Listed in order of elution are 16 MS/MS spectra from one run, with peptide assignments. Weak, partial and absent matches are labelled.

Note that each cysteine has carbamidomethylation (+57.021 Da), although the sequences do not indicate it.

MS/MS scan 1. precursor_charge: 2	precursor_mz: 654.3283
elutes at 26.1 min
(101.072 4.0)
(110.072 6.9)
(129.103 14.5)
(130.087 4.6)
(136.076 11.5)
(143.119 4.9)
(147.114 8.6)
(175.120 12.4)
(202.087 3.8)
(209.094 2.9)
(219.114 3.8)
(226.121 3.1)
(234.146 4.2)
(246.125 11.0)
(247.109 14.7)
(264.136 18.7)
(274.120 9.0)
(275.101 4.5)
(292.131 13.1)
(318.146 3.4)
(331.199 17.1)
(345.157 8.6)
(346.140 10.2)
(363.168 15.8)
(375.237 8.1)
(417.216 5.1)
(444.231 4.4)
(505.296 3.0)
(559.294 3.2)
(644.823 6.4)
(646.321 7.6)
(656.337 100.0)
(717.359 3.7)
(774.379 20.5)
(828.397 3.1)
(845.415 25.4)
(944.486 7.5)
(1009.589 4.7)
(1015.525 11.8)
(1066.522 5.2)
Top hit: QYAVAGASNNPSK with an M+1 precursor
ID confidence: 0.99
Modified residues: none
Elemental formula: C55H87N17O20
Share of listed intensity explained: 54%
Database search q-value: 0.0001
Ions assigned:
ion	m/z
y9	845.415
y8	774.379
a2	264.136
y3	331.199
b3	363.168
y1-H2O	129.103
b2	292.131
y11	1015.525
immonium Y	136.076
b3-NH3	346.140
b2-H2O	274.120
b3-H2O	345.157
y1	147.114
y6	646.321
y10	944.486
precursor-H2O++	644.823
y1-NH3	130.087
b2-NH3	275.101
b4-H2O	444.231
y2	234.146
a1	101.072
y7	717.359
y9-NH3	828.397

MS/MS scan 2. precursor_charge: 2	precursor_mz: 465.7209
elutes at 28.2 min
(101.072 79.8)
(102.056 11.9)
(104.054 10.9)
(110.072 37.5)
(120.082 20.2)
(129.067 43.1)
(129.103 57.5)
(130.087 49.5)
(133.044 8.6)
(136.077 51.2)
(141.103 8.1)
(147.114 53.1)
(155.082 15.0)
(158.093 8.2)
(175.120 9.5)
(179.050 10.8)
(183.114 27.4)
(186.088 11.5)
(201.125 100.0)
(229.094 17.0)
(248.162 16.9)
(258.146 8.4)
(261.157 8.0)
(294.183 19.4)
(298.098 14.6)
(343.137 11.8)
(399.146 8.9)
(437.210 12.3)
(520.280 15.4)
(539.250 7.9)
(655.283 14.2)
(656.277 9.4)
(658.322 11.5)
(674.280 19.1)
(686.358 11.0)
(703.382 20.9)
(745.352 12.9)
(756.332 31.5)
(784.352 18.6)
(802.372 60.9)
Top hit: GAGSFVNEK + a sodium ion in place of a proton (+21.982 Da) (site open)
ID confidence: 0.90
Ions assigned:
ion	m/z
a2	101.072
y7	802.372
y1-H2O	129.103
y1	147.114
y1-NH3	130.087
b2	129.067
immonium F	120.082
y6	745.352
y8++	437.210
y5	658.322
b3	186.088
a3	158.093

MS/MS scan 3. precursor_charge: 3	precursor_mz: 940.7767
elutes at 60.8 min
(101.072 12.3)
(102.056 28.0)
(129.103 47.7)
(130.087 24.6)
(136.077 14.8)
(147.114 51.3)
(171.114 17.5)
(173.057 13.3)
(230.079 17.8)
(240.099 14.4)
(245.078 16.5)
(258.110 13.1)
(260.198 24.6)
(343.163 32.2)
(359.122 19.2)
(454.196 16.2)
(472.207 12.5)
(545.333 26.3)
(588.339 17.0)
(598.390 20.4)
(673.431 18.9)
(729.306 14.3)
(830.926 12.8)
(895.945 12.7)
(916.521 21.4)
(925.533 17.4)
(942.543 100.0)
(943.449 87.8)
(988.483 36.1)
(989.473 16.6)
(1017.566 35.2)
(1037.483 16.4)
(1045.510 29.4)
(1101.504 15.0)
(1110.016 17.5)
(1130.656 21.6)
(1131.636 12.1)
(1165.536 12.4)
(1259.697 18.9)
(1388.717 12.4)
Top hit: LGGDEQENGEENGTEELTNEKGEVIK with an M+2 precursor
ID confidence: 0.98
Modified residues: none
Elemental formula: C114H184N32O51
Share of listed intensity explained: 67%
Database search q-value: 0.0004
Ions assigned:
ion	m/z
y1	147.114
y1-H2O	129.103
y18++	988.483
y9	1017.566
b4	343.163
y19++	1045.510
immonium E	102.056
y5	545.333
y2	260.198
y1-NH3	130.087
y10	1130.656
y8	916.521
GGDE internal	359.122
y11	1259.697
y6	673.431
GGD internal	230.079
y20++	1110.016
b2	171.114
DE internal	245.078
b5-H2O	454.196
y20-NH3++	1101.504
EQ-H2O internal	240.099
b7	729.306
GD internal	173.057
EQ internal	258.110
y15++	830.926
b5	472.207
y12	1388.717
y21-NH3++	1165.536
immonium Q	101.072

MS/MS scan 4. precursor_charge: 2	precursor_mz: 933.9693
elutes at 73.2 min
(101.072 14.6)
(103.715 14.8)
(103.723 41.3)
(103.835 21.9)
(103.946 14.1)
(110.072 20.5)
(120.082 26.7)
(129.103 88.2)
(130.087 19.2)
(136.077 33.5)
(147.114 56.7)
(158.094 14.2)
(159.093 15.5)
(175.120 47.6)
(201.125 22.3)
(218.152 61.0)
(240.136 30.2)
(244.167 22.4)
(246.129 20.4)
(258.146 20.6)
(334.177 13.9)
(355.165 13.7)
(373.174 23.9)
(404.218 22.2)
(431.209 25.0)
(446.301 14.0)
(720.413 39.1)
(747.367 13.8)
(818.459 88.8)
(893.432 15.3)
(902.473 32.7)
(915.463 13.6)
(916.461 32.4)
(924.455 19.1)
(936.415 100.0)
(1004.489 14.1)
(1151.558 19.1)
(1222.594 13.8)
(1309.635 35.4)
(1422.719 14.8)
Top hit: EKDALSAFEKVEDADAK with an M+1 precursor
ID confidence: 0.99
Modified residues: none
Elemental formula: C80H128N20O31
Share of listed intensity explained: 43%
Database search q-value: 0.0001
Ions assigned:
ion	m/z
y1-H2O	129.103
y2	218.152
y1	147.114
y12	1309.635
b2-H2O	240.136
immonium F	120.082
b3	373.174
y2-NH3	201.125
y4	404.218
b2	258.146
y1-NH3	130.087
y10	1151.558
precursor-H2O++	924.455
y13	1422.719
y9	1004.489
y11	1222.594
b3-H2O	355.165

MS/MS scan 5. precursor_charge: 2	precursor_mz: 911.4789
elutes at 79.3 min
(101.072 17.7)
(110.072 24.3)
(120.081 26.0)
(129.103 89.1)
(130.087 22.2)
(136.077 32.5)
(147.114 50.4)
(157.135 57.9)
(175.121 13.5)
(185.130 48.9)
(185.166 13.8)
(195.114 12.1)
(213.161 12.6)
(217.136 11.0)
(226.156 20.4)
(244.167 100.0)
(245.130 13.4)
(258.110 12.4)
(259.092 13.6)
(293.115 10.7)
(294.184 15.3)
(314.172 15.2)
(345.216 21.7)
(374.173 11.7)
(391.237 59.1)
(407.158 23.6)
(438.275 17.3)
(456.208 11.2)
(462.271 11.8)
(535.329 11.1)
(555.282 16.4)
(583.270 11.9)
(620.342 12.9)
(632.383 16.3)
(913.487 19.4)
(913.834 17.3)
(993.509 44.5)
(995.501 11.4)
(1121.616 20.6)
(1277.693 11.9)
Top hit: AIEETGVKPFEFQTPK with an M+1 precursor
ID confidence: 0.99
Modified residues: none
Elemental formula: C84H129N19O26
Share of listed intensity explained: 63%
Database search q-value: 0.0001
Ions assigned:
ion	m/z
y2	244.167
y1-H2O	129.103
a2	157.135
y1	147.114
b2	185.130
y8	993.509
immonium F	120.081
y1-NH3	130.087
y3	345.216
y9	1121.616
y2-H2O	226.156
immonium Q	101.072
b3	314.172
EE internal	259.092
PF internal	245.130
y5	620.342
b6-H2O	583.270
y11	1277.693
PFE internal	374.173
PF-CO internal	217.136

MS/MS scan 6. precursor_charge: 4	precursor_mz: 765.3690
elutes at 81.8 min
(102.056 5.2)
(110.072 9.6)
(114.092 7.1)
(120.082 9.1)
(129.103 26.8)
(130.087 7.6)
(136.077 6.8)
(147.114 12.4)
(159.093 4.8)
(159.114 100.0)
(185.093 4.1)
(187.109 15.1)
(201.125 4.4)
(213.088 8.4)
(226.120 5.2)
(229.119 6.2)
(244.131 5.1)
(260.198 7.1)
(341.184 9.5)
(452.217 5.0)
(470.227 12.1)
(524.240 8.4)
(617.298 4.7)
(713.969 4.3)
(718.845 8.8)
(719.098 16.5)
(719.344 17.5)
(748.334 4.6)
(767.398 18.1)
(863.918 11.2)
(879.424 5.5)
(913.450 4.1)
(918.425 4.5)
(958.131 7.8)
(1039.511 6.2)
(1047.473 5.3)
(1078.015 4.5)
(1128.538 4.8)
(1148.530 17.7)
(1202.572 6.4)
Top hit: SVPDKEFTAEEVAQHNKPGDCWCIIK
ID confidence: 0.90
Modified residues: only the fixed ones
Elemental formula: C133H204N36O43S2
Precursor mass error: +4.7 ppm
Share of listed intensity explained: 81%
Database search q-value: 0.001
Ions assigned:
ion	m/z
a2	159.114
y1-H2O	129.103
y9	1148.530
y24++++ M+2	719.344
y24++++ M+1	719.098
b2	187.109
y1	147.114
PDKE internal	470.227
y14++	863.918
immonium H	110.072
PDK internal	341.184
immonium F	120.082
y24++++	718.845
PD internal	213.088
y24+++	958.131
y1-NH3	130.087
y2	260.198
EV internal	229.119
y6	879.424
immonium E	102.056
DK internal	244.131
immonium W	159.093
y19++	1128.538
PDKEF internal	617.298
y18++	1078.015
EV-CO internal	201.125
y15++	913.450
PD-CO internal	185.093

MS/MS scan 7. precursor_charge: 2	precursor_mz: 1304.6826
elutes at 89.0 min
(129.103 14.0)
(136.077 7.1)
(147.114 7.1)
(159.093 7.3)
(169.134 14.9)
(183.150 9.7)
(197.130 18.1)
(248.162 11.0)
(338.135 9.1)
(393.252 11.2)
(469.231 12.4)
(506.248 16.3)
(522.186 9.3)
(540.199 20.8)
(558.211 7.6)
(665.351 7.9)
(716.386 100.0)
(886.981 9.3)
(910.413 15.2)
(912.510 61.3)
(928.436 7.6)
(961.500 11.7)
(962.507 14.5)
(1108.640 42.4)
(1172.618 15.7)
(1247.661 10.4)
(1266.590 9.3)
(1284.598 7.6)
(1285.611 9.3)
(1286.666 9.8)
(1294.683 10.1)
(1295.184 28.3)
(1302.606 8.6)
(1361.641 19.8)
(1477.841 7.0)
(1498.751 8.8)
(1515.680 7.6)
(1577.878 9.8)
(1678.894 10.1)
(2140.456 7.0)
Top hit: EPESDIKETTTAPVPVPVPIEETK with an M+2 precursor
ID confidence: 0.90
Modified residues: none
Elemental formula: C115H188N26O42
Share of listed intensity explained: 75%
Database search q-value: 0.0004
Ions assigned:
ion	m/z
y6	716.386
y8	912.510
y10	1108.640
precursor-NH3++	1295.184
b5-H2O	540.199
PV internal	197.130
y4	506.248
b8-H2O	910.413
PV-CO internal	169.134
y1-H2O	129.103
PIEE internal	469.231
PVPV internal	393.252
y2	248.162
precursor-H2O++	1294.683
y16	1678.894
y15	1577.878
b12-NH3	1285.611
b3-H2O	338.135
b14	1498.751
b12	1302.606
PVPIEE internal	665.351
b8	928.436
b5	558.211
b12-H2O	1284.598
y1	147.114

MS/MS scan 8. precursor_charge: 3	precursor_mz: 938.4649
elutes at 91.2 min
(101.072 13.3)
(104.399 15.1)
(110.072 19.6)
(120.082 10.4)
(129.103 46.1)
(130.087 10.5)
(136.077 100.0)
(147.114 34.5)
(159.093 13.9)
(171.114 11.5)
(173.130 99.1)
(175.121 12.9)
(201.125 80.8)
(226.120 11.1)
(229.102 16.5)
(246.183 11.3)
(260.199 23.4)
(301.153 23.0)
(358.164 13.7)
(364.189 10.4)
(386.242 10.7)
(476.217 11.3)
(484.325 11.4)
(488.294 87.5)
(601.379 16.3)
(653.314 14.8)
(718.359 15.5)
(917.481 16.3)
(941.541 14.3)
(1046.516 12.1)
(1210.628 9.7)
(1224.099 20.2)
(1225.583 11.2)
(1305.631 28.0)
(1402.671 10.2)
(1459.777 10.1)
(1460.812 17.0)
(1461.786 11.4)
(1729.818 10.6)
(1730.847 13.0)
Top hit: TVYPTNYNKPQDETLENSDIPMIK with an M+3 precursor
ID confidence: 0.90
Modified residues: none
Elemental formula: C123H192N30O43S
Share of listed intensity explained: 70%
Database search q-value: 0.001
Ions assigned:
ion	m/z
immonium Y	136.077
a2	173.130
y4	488.294
b2	201.125
y1-H2O	129.103
y1	147.114
y22++	1305.631
y2	260.199
y21++	1224.099
PM internal	229.102
y8	917.481
y5	601.379
PTNYNK internal	718.359
immonium Q	101.072
y9	1046.516
YPTN internal	476.217
PQ internal	226.120
y1-NH3	130.087
b3	364.189

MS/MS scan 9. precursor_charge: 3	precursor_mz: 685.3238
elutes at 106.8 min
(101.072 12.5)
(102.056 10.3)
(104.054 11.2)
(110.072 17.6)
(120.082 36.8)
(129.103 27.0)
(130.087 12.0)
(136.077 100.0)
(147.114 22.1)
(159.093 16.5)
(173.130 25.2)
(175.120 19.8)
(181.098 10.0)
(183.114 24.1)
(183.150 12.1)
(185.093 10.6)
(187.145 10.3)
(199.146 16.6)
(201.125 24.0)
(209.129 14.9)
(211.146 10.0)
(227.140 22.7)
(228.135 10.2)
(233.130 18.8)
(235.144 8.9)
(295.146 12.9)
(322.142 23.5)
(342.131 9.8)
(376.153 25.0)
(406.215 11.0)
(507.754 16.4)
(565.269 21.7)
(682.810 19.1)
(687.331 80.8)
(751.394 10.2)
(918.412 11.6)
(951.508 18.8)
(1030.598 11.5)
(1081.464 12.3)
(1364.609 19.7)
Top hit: VTLPYDPWYDEAQHYR with an M+1 precursor
ID confidence: 0.90
Modified residues: none
Elemental formula: C96H129N23O28
Share of listed intensity explained: 40%
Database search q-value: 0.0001
Ions assigned:
ion	m/z
immonium Y	136.077
a2	173.130
PYD internal	376.153
b2-H2O	183.114
b2	201.125
y1	175.120
y10	1364.609
y10++	682.810
immonium H	110.072
immonium W	159.093
immonium Q	101.072
y7	918.412
immonium E	102.056

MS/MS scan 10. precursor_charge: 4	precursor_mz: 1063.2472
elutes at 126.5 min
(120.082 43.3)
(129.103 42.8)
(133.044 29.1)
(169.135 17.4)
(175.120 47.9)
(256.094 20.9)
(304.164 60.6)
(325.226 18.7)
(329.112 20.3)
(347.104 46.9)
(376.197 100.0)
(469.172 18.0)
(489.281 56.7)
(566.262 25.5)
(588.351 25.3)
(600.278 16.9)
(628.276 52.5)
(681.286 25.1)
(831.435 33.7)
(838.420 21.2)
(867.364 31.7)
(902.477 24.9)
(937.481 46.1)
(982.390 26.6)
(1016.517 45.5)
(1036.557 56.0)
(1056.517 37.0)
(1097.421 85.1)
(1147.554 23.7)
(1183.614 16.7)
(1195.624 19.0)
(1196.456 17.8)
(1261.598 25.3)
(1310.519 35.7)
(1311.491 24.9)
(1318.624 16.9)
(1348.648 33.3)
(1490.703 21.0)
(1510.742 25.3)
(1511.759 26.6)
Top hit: DACITNPVKPVPDAVDGVNDKLDSDSTLNVDDWDFDER with an M+3 precursor
ID confidence: 0.85
Other possibilities: anything else [0.15]
Modified residues: only the fixed ones
Elemental formula: C180H276N48O69S
Share of listed intensity explained: 38%
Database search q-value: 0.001
Ions assigned:
ion	m/z
y8	1097.421
y2	304.164
y1	175.120
b3	347.104
immonium F	120.082
y10	1310.519
y6	867.364
immonium C(cam)	133.044
y7	982.390
y4	566.262
y5	681.286
b11	1195.624
PVK internal	325.226
b25++	1318.624

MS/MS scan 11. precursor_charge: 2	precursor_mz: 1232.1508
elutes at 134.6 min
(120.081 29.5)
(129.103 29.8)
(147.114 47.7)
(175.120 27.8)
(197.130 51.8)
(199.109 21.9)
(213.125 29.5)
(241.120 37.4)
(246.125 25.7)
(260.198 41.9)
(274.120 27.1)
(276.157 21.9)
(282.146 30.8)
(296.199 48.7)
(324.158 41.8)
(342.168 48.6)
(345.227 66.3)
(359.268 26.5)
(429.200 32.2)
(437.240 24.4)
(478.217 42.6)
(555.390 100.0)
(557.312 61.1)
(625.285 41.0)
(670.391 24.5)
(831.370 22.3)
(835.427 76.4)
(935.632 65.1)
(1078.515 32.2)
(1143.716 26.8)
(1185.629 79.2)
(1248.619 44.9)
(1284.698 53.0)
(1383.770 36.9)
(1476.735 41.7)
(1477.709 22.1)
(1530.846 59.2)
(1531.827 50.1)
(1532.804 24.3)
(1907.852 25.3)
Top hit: FINENSNIFVVGGSQSVLPDGLR with an M+1 precursor
ID confidence: 0.85
Other possibilities: anything else [0.15]
Modified residues: none
Elemental formula: C109H172N30O35
Share of listed intensity explained: 27%
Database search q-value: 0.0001
Ions assigned:
ion	m/z
y12	1185.629
y3	345.227
y5	557.312
y15	1530.846
y13	1284.698
y14	1383.770
immonium F	120.081
y1	175.120
y6	670.391

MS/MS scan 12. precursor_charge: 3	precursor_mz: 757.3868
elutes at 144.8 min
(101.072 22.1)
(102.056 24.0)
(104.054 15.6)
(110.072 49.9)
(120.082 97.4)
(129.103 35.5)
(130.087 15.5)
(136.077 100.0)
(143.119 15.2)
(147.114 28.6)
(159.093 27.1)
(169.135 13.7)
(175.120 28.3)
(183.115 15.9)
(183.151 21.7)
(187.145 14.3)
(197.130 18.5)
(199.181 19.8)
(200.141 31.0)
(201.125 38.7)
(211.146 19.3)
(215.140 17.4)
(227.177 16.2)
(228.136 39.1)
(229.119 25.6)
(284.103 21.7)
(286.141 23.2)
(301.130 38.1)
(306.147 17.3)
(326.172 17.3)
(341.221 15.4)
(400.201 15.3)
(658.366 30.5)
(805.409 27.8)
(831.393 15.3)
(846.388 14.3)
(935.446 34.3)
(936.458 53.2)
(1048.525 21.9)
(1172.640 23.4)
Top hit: WNVPVEVAQEQALNLMNASR with an M+1 precursor
ID confidence: 0.25
Other possibilities: anything else [0.75]
Ions assigned:
ion	m/z
b2	301.130
y1	175.120
y7	805.409
immonium W	159.093
immonium E	102.056
immonium Q	101.072
b2-NH3	284.103
immonium M	104.054
b3	400.201

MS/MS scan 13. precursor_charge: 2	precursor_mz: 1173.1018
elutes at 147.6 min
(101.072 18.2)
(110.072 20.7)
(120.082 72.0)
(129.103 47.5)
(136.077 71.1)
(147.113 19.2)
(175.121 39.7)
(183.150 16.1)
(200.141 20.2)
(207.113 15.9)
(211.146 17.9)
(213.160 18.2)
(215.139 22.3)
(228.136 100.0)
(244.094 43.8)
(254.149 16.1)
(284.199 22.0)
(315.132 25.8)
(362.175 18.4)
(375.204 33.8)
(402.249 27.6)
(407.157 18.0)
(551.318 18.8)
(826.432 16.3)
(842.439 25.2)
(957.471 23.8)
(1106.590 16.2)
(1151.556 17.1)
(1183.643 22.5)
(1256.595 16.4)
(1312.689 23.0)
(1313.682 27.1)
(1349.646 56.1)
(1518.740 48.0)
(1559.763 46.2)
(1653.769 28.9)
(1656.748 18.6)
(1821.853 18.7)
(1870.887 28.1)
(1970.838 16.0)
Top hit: LNFVDSENIELLDQYYQLK with an M+1 precursor
ID confidence: 0.99
Modified residues: none
Elemental formula: C107H162N24O35
Share of listed intensity explained: 51%
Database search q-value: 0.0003
Ions assigned:
ion	m/z
b2	228.136
immonium F	120.082
immonium Y	136.077
y1-H2O	129.103
EN internal	244.094
b3	375.204
y10 M+1	1313.682
y6	842.439
y7	957.471
y10	1312.689
y9	1183.643
a2	200.141
y1	147.113
y4	551.318
FVD internal	362.175
immonium Q	101.072
DQY internal	407.157

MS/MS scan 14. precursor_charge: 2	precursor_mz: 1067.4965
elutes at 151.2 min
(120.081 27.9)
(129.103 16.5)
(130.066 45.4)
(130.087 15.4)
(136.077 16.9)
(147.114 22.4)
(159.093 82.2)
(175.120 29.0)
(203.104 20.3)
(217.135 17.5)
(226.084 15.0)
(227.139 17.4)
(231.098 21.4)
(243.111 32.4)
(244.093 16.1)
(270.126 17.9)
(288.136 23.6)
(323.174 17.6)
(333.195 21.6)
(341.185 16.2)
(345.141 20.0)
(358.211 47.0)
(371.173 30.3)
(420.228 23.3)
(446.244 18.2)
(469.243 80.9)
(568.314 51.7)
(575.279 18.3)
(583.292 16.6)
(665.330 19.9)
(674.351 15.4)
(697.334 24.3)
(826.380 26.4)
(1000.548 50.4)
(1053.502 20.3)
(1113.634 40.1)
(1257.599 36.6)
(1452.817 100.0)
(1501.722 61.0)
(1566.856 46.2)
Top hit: WTTENPFGFNIENYSWK with an M+1 precursor
ID confidence: 0.98
Modified residues: none
Elemental formula: C101H133N23O29
Share of listed intensity explained: 41%
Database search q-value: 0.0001
Ions assigned:
ion	m/z
immonium W	159.093
y12	1501.722
y10	1257.599
b3-H2O	371.173
immonium F	120.081
y6	826.380
y5	697.334
b2	288.136
y3	420.228
y1	147.114
y2	333.195
y8	1053.502
TEN internal	345.141
b2-H2O	270.126
immonium Y	136.077
y4	583.292
y1-H2O	129.103
y1-NH3	130.087

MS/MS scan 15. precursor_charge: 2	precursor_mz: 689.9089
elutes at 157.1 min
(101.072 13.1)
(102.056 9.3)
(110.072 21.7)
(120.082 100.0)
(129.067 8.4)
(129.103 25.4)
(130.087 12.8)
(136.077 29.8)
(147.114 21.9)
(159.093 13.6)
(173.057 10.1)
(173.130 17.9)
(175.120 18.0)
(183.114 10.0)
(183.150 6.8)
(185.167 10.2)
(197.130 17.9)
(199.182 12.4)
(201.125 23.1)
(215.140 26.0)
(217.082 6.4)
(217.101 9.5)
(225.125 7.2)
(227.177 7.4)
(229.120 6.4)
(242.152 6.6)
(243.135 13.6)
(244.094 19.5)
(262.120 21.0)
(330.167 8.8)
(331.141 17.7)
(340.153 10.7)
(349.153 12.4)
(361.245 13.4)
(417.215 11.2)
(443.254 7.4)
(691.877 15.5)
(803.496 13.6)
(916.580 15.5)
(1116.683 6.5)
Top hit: FNSILSEIITLK with an M+1 precursor
ID confidence: 0.99
Modified residues: none
Elemental formula: C64H108N14O19
Share of listed intensity explained: 45%
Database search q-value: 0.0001
Ions assigned:
ion	m/z
immonium F	120.082
y1-H2O	129.103
y1	147.114
b2	262.120
b3-H2O	331.141
y8	916.580
y7	803.496
y3	361.245
y1-NH3	130.087
b3	349.153
immonium E	102.056
LSE internal	330.167
ILSE internal	443.254
y10	1116.683

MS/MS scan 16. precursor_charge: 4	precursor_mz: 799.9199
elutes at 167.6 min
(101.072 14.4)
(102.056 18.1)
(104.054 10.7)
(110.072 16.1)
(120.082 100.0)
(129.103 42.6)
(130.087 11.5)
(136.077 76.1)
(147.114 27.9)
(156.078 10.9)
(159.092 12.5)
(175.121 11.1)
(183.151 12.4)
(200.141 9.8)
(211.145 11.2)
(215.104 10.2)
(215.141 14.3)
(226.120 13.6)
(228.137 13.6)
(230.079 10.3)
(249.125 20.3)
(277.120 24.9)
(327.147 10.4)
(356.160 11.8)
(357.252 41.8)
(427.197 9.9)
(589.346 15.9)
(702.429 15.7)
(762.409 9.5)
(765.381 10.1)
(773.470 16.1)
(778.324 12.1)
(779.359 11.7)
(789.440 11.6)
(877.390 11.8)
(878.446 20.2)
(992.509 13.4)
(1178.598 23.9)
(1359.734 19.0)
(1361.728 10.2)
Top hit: FEATDVDVVYDNLINKPDFGGLAITMPLK with an M+1 precursor
ID confidence: 0.85
Other possibilities: anything else [0.15]
Modified residues: none
Elemental formula: C146H227N33O45S
Share of listed intensity explained: 71%
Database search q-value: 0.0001
Ions assigned:
ion	m/z
immonium F	120.082
immonium Y	136.077
y1-H2O	129.103
y3	357.252
y1	147.114
b2	277.120
a2	249.125
y13	1359.734
immonium E	102.056
y7	773.470
y5	589.346
y6	702.429
IT internal	215.141
NL internal	228.137
PL-CO internal	183.151
b7	778.324
b8	877.390
y1-NH3	130.087
PL internal	211.145
immonium M	104.054
DN internal	230.079
DV internal	215.104
NL-CO internal	200.141

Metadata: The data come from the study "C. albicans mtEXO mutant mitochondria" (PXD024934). Material from Candida albicans was analysed. Enzyme: trypsin. Mass spectrometer LTQ Orbitrap Elite, fragmentation HCD.